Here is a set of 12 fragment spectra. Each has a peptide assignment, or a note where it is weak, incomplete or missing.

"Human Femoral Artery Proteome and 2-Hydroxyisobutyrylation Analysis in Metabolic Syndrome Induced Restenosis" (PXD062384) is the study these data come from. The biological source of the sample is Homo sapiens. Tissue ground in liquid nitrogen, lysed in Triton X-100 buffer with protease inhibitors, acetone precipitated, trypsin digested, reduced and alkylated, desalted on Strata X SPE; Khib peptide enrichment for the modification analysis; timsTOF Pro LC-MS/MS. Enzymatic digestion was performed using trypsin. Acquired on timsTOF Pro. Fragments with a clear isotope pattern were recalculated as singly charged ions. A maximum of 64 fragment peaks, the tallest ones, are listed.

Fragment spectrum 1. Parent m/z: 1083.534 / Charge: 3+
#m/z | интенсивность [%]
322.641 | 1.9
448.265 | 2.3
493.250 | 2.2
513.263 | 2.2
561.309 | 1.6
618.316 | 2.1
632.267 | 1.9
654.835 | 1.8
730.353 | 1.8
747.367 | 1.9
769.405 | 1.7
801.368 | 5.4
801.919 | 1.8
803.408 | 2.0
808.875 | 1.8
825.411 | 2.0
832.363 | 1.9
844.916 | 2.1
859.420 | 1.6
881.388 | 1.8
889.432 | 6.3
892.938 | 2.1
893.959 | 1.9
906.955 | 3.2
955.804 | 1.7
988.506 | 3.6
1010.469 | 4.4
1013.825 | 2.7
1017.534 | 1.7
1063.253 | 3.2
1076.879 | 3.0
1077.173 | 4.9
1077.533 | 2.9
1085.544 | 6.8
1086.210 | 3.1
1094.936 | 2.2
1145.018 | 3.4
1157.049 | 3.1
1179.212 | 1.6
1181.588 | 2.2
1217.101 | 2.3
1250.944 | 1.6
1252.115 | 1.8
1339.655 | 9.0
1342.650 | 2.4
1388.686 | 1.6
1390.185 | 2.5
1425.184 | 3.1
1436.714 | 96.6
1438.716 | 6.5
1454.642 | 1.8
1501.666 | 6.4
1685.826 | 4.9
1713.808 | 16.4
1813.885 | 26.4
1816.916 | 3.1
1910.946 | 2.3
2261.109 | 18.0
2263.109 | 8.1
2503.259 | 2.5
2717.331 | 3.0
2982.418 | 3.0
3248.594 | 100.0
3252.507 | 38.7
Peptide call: unidentified
Precursor neutral mass: 3247.580 Da

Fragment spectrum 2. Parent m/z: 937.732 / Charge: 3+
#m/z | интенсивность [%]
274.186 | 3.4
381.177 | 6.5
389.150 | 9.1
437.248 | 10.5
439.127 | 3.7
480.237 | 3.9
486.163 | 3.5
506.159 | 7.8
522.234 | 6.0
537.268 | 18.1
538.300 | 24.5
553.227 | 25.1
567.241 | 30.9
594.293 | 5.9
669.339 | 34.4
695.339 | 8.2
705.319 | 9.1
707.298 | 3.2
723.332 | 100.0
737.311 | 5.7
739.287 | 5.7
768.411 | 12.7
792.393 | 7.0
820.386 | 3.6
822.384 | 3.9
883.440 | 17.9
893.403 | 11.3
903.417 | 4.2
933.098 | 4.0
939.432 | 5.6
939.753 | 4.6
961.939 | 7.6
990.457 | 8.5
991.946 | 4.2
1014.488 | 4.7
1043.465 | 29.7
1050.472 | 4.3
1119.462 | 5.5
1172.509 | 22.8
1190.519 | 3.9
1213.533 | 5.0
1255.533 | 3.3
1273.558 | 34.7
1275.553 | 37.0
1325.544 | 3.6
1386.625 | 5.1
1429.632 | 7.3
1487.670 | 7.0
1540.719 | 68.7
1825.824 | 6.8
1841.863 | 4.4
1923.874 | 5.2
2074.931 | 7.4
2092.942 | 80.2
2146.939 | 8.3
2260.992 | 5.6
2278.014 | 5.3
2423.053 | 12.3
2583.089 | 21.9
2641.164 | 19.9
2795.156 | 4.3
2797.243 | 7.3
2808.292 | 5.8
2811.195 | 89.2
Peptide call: unidentified
Precursor neutral mass: 2810.174 Da

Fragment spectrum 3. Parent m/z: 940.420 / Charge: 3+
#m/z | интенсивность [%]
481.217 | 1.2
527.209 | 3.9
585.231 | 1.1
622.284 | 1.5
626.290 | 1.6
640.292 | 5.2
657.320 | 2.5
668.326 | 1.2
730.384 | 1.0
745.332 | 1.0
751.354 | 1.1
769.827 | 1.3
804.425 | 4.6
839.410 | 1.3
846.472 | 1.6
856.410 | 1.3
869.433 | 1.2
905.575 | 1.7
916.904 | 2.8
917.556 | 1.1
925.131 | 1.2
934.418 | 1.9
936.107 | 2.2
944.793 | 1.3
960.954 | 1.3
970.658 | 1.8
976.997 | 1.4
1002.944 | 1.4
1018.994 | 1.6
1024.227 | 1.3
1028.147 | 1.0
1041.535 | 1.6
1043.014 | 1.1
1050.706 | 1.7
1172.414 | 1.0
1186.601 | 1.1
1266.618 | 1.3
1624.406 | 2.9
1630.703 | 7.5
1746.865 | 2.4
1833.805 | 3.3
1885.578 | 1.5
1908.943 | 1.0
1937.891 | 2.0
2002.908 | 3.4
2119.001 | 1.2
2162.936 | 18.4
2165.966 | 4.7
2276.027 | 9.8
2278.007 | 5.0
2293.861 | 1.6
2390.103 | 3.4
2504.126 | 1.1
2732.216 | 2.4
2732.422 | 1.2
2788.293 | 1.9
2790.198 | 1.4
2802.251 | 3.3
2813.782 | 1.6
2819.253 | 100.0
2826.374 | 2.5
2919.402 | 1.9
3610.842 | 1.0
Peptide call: SN(+0.98)GGNLLC(+57.02)AVDESNDHMLSVWDWAK (likely); or SNGGN(+0.98)LLC(+57.02)AVDESNDHMLSVWDWAK (unlikely)
Protein: Echinoderm microtubule-associated protein-like 2 (EML2, O95834) | Precursor neutral mass: 2818.238 Da
Marked peaks (top candidate):
b6-17	527.209
b7-17	640.292
b7	657.320
y12^2+	751.354
y15^2+	916.904
precursor-18^3+	934.418
y17	2002.908
y18	2162.936
y19	2276.027
y24	2732.216
precursor	2819.253

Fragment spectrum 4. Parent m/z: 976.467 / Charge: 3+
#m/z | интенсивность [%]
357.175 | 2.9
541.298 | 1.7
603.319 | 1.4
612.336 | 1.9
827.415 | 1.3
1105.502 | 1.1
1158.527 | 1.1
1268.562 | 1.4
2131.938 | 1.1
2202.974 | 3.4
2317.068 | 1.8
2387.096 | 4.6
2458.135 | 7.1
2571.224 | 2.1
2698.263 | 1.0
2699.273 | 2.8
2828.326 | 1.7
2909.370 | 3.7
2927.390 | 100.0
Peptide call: VEQIAAIAQELNELDYYDSHNVNTR plus a sodium ion in place of a proton (+21.982 Da), site not determined (probable)
Protein: Alpha-actinin-4 (ACTN4, O43707) | Precursor neutral mass: 2926.379 Da
Marked peaks:
b3	357.175
b5	541.298
y5	603.319
b6	612.336
y7	827.415
y9	1105.502
y19^2+	1158.527
y10	1268.562
y17	2131.938
y18	2202.974
y20	2387.096
y21	2458.135
y22	2571.224
y23	2699.273
y24	2828.326
precursor	2927.390

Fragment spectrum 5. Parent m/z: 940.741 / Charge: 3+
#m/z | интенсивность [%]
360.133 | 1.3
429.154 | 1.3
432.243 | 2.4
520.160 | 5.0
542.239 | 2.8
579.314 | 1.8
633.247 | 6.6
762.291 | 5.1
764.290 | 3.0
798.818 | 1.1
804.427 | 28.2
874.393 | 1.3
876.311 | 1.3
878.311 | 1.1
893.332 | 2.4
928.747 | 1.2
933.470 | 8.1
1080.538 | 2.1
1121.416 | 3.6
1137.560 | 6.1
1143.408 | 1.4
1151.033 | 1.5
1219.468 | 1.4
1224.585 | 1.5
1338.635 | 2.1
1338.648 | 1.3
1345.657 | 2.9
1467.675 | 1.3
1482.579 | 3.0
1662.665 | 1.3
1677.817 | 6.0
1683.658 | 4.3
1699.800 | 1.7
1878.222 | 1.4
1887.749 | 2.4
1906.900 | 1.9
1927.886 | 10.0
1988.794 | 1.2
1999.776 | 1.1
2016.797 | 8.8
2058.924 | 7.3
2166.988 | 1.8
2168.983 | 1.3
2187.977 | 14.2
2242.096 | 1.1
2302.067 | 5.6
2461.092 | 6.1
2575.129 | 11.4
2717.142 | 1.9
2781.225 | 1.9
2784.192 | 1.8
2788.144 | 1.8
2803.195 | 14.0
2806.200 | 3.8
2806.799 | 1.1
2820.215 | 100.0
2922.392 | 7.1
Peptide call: NMNC(+57.02)IEMGGNPLENSGFEPGAFDGLK with a sodium ion in place of a proton (+21.982 Da) (unlocalised) (probable)
Protein: Biglycan (BGN, P21810) | Precursor neutral mass: 2819.201 Da
Marked peaks:
b3	360.133
y4	432.243
b4	520.160
y5	579.314
b5	633.247
b6	762.291
y8	804.427
b7-17	876.311
b7	893.332
y9	933.470
y10	1080.538
b10	1121.416
y11	1137.560
y22^2+	1151.033
y12	1224.585
y13	1338.635
b13	1482.579
b15	1683.658
y16	1699.800
b17	1887.749
y19	1927.886
a18	1988.794
b18-17	1999.776
b18	2016.797
y20	2058.924
y21	2187.977
y23	2461.092
y24	2575.129
precursor	2820.215

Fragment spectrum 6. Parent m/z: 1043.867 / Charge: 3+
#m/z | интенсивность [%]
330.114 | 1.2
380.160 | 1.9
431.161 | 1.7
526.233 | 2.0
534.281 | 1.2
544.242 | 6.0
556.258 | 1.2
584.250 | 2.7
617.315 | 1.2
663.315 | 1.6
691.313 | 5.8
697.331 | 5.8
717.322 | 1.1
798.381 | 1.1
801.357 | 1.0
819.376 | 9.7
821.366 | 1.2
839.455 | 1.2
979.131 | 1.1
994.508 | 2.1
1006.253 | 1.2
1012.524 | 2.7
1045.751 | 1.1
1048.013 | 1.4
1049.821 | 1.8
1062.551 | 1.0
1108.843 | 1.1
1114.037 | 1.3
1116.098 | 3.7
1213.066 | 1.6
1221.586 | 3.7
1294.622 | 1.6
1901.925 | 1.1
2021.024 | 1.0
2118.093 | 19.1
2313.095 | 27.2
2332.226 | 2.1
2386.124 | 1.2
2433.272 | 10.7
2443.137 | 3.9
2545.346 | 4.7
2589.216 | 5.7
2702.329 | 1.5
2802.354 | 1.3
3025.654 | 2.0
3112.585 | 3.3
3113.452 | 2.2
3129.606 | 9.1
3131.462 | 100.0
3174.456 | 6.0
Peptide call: YSFWLTTIPEQSFQGSP(+15.99)SADTLKAGLIR (unlikely); or YSFWLTTIP(+15.99)EQSFQGSPSADTLKAGLIR (unlikely)
Precursor neutral mass: 3128.579 Da
Marked peaks (top candidate):
b3-18	380.160
a4	556.258
b4	584.250
b5	697.331
b6	798.381
b8-18	994.508
b8	1012.524
y21^2+	1116.098
y19	2021.024
y20	2118.093
y22	2332.226
y23	2433.272
precursor	3129.606

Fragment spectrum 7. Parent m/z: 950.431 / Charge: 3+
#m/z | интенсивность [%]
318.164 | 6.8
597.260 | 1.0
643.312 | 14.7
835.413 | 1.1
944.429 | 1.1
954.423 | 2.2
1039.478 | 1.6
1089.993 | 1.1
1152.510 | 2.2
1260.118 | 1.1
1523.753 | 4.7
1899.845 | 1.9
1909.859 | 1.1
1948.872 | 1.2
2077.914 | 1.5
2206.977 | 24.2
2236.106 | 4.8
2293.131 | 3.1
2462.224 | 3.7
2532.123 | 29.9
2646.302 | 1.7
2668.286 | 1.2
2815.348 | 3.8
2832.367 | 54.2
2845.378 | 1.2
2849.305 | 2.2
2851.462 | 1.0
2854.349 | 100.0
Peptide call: KGPVPAATN(+0.98)GC(+57.02)TGDAN(+0.98)GHLQEEPPMPTT (possible)
Precursor neutral mass: 2848.271 Da
Marked peaks:
y3	318.164
y6	643.312
precursor-18^3+	944.429
b21^2+	1039.478
b23^2+	1152.510
b20	1948.872
b21	2077.914
b22	2206.977
b25	2532.123

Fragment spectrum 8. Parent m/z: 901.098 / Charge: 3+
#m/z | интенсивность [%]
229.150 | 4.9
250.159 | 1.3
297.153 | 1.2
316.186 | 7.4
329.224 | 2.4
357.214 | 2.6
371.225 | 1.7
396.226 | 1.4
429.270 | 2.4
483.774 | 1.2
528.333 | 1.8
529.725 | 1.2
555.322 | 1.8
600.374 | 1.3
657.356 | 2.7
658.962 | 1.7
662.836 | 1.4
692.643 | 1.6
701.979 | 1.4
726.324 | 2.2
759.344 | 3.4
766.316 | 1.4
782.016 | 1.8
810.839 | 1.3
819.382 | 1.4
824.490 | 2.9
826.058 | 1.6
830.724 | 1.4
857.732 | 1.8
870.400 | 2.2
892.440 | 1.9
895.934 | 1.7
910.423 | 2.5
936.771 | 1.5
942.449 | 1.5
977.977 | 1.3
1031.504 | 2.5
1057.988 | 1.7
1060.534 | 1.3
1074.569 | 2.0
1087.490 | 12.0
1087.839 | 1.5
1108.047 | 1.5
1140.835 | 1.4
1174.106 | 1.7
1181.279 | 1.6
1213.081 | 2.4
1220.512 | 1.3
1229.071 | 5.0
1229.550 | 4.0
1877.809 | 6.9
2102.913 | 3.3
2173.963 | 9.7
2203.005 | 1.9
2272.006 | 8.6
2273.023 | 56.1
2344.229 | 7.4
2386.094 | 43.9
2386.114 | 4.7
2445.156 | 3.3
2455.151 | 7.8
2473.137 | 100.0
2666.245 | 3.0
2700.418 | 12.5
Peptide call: LYAESYERDPSGHDQEPQAVLSPL (probable)
Intensity explained: 69% | Protein: Phosphoglucomutase-like protein 5 (PGM5, Q15124) | Precursor neutral mass: 2700.272 Da
Marked peaks:
y3	316.186
int. PQAV	396.226
y4	429.270
y5	528.333
b14^2+	810.839
y8	824.490
b19^2+	1087.490
y22^2+	1213.081
b16	1877.809
b18	2102.913
b19	2173.963
b20	2273.023
b21	2386.094
a22	2445.156
b22-18	2455.151
b22	2473.137

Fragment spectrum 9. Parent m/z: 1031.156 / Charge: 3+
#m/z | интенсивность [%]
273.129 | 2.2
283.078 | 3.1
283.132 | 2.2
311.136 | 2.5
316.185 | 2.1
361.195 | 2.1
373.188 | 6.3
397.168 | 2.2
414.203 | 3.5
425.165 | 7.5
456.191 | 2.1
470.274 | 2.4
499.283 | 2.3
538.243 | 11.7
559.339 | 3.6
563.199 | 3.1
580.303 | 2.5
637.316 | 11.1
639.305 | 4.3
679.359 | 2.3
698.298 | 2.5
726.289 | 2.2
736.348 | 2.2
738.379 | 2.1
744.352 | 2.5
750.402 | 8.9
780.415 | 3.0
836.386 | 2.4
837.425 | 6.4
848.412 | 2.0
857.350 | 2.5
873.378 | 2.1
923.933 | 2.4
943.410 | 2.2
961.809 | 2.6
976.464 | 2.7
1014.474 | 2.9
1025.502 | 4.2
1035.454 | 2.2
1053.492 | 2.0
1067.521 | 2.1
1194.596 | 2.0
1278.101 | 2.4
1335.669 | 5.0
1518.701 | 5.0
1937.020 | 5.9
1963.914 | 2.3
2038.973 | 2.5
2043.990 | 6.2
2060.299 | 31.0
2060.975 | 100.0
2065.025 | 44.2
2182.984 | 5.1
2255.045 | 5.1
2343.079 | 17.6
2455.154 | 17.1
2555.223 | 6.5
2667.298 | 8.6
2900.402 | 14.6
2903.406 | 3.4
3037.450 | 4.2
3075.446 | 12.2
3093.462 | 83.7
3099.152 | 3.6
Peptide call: CSPHLVLSALTSDNHGATYAFSGTHYWR (probable)
Intensity explained: 17% | Protein: Hemopexin (HPX, P02790) | Precursor neutral mass: 3090.446 Da
Marked peaks:
y2	361.195
a4	397.168
b4	425.165
b5	538.243
b6	637.316
y5-18	744.352
b7	750.402
b8	837.425
y8	1053.492
b20	2038.973
y20	2255.045
y22	2455.154
y24	2667.298

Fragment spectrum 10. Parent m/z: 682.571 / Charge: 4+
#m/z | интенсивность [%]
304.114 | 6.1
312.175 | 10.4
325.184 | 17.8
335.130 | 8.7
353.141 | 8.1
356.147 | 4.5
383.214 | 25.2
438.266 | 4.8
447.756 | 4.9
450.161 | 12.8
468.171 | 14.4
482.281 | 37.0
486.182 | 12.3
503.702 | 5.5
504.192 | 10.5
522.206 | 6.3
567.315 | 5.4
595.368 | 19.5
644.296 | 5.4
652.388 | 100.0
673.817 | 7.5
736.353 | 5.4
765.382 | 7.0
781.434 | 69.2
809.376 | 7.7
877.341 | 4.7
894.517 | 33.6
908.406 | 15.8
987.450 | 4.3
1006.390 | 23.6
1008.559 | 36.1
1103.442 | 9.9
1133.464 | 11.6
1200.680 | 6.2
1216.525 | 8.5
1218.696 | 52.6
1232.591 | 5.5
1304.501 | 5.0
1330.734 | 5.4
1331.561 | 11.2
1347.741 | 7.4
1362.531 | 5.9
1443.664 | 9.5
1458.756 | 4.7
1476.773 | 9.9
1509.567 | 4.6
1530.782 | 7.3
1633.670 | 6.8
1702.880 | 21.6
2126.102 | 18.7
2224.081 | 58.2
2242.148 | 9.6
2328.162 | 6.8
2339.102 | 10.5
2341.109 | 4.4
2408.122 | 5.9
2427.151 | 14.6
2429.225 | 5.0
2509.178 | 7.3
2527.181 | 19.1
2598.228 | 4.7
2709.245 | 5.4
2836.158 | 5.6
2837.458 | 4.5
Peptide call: EATSDPSRT(+79.97)PEEEPLNLEGLVAHR (likely); or EATSDPS(+79.97)RTPEEEPLNLEGLVAHR (unlikely)
Protein: Tensin-1 (TNS1, Q9HBL0) | Precursor neutral mass: 2726.255 Da
Marked peaks (top candidate):
int. TSD	304.114
y2	312.175
int. PLN	325.184
int. PEE	356.147
y3	383.214
y8^2+	447.756
y4	482.281
b5-18	486.182
b5	504.192
int. PSRT(+79.97)	522.206
int. PLNLE	567.315
y5	595.368
y6	652.388
y7	781.434
y21^3+	809.376
y8	894.517
y9	1008.559
y11-18	1200.680
y11	1218.696
y12-17	1330.734
y12	1347.741
b12-18	1362.531
y13-18	1458.756
y13	1476.773
b13	1509.567
y15	1702.880
y19-98	2126.102
y19	2224.081
y21-98	2328.162
y20	2339.102
y21-18	2408.122
y22-98	2429.225
y22-18	2509.178
y22	2527.181
y23	2598.228

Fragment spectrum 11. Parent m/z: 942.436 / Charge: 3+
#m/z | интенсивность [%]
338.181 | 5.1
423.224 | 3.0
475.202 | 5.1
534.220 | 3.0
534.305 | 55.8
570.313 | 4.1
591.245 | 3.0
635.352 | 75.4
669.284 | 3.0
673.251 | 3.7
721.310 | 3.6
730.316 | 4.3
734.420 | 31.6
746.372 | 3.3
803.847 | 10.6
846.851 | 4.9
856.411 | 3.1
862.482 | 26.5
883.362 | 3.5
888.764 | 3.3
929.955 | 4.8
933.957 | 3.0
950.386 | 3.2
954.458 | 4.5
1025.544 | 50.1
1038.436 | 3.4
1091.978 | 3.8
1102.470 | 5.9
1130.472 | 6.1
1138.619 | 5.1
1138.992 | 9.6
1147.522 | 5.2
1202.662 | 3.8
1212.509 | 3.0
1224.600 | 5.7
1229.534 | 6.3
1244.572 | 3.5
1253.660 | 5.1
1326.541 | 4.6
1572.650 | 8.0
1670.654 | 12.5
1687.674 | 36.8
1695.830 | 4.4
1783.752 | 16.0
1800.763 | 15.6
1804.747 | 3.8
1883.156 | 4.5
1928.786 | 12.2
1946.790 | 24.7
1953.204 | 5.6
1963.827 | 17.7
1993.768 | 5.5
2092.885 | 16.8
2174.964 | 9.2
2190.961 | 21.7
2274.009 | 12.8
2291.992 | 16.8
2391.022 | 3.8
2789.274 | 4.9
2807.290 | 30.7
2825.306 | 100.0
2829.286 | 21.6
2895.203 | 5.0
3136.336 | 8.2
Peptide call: QATAHC(+57.02)PNSYVN(+0.98)NNDIYQVTPVYR (possible); or QATAHC(+57.02)PNSYVNNN(+0.98)DIYQVTPVYR (unlikely); or QATAHC(+57.02)PNSYVNN(+0.98)NDIYQVTPVYR (unlikely)
Protein: Tubulointerstitial nephritis antigen-like (TINAGL1, Q9GZM7) | Precursor neutral mass: 2824.286 Da
Marked peaks (top candidate):
y2	338.181
y7-17^2+	423.224
b9-18^2+	475.202
y4	534.305
y5	635.352
b6	669.284
y6	734.420
y7	862.482
y15^2+	929.955
b9-17	950.386
y8	1025.544
a10	1102.470
b10	1130.472
y9	1138.619
b11-17	1212.509
b11	1229.534
b22^2+	1244.572
y10	1253.660
b12-18	1326.541
b14	1572.650
b15-17	1670.654
b15	1687.674
y14	1695.830
b16-17	1783.752
b16	1800.763
b17-17	1946.790
b17	1963.827
b19	2190.961
b20-18	2274.009
b20	2291.992
precursor	2825.306

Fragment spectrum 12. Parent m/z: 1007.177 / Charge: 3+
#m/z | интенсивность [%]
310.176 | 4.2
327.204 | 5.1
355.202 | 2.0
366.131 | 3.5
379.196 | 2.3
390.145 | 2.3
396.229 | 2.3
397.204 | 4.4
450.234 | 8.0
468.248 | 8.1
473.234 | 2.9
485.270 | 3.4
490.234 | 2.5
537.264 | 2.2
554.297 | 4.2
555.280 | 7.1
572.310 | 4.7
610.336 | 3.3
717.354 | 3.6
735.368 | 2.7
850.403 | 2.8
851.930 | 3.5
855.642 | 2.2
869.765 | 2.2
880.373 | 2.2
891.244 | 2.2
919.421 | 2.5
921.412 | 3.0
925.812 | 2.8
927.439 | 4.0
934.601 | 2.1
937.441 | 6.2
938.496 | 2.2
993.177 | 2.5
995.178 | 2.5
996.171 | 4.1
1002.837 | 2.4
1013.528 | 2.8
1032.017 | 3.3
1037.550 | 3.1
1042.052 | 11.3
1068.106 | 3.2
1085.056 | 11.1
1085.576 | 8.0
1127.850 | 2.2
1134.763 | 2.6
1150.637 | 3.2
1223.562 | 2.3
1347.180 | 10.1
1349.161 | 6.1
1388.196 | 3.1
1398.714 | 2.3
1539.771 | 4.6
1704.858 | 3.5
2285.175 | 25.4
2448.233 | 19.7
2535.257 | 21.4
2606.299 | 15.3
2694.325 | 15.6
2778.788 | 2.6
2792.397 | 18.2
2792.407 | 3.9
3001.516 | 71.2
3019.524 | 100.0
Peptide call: QVVSASYN(+0.98)SPIGLYSTSNIQDALHGQLR (probable)
Intensity explained: 63% | Precursor neutral mass: 3018.509 Da
Marked peaks:
b3-17	310.176
b3	327.204
int. SPIG	355.202
int. SYN(+0.98)	366.131
b4-18	396.229
b4-17	397.204
b5-17	468.248
b5	485.270
b6-18	554.297
b6-17	555.280
b6	572.310
y5	610.336
b7-18	717.354
b7	735.368
b8	850.403
y15^2+	851.930
b9-18	919.421
b9	937.441
y9	1037.550
y19^2+	1042.052
y20^2+	1085.576
y10	1150.637
y25^2+	1347.180
y26-17^2+	1388.196
y14	1539.771
y21	2285.175
y22	2448.233
y23	2535.257
y24	2606.299
y26	2792.397
precursor	3019.524